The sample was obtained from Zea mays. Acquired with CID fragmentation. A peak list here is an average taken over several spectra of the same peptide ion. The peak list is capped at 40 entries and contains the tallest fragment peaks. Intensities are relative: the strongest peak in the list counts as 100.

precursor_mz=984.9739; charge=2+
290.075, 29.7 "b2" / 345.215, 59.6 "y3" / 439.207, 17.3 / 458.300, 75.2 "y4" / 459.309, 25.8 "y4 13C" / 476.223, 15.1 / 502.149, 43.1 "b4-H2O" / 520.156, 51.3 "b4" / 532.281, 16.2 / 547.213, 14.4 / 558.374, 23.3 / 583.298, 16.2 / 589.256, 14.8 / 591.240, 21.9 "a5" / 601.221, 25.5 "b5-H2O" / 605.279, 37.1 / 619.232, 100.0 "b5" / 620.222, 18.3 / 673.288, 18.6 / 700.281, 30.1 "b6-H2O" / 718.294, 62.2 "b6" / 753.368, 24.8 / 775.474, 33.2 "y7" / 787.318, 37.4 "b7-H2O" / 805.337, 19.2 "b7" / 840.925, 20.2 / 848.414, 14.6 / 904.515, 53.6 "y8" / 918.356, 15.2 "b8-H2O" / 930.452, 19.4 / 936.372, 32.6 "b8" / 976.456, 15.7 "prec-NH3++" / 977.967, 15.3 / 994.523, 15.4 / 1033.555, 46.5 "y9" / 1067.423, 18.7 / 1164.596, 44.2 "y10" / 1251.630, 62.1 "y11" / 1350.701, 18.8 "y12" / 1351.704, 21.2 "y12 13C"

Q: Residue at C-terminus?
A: Arginine (R).

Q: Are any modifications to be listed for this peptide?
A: Yes, it carries carbamidomethylation on C2.

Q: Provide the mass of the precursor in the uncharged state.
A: With 1.00728 as the proton mass, (m/z − 1.00728) × 2 = 1967.933 Da.

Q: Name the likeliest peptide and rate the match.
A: EC[Carbamidomethyl]TEVVSMEEFAVILGR, 0.99

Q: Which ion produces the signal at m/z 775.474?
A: Peak m/z 775.474 -> y7: the last 7 residues (FAVILGR), charge 1+.

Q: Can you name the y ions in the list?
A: y3, y4, y7, y8, y9, y10, y11 and y12.

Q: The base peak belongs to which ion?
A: What appears at m/z 619.232 is b5, namely the first 5 residues (ECTEV), charge 1+.